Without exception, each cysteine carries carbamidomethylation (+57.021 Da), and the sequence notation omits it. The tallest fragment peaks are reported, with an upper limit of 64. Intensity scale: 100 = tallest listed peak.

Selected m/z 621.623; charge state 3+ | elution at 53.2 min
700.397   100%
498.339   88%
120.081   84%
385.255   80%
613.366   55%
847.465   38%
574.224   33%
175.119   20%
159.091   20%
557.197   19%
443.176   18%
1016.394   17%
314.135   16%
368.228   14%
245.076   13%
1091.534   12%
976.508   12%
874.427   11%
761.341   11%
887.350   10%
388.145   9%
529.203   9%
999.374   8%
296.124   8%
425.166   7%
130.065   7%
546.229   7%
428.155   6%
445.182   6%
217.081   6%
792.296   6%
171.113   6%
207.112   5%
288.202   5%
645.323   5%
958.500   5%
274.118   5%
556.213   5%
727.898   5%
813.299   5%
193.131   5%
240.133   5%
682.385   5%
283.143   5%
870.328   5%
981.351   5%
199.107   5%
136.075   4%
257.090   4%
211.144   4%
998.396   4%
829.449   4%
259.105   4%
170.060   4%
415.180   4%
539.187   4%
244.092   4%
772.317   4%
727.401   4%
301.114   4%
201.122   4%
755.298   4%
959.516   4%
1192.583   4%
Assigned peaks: 175.12: y1, 288.20: y2, 385.26: y3, 193.13: y3^2, 498.34: y4, 613.37: y5, 700.40: y6, 847.47: y7, 976.51: y8, 1091.53: y9, 1192.58: y10, 645.32: y11^2, 274.12: b2, 445.18: b4, 574.22: b5, 772.32: b7, 887.35: b8, 1016.39: b9, 368.23: y3-17, 682.39: y6-18, 829.45: y7-18, 958.50: y8-18, 428.16: b4-17, 556.21: b5-18, 557.20: b5-17, 755.30: b7-17, 870.33: b8-17, 999.37: b9-17, 546.23: a5, 171.11: int PT-28, 199.11: int PT, 211.14: int LP, 217.08: int TD, 244.09: int NE, 245.08: int DE, 259.11: int SGN, 296.12: int PTD-18, 301.11: int GNE, 314.14: int PTD, 388.15: int SGNE, 443.18: int EPTD, 120.08: F immonium, 159.09: W immonium
Potential peptides: {"WSGNEPTDEFSDLPLR": "99%"}
Calculated monoisotopic mass: 1861.8483 Da; Matched intensity: 87%; From protein: DISP complex protein LRCH3 (LRCH3, Q96II8); Protein's organism: Homo sapiens; Order taken from the database: W1-S2, G3-N4

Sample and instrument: The origin of the sample is Homo sapiens. The sample was digested using trypsin. The fragmentation method was HCD.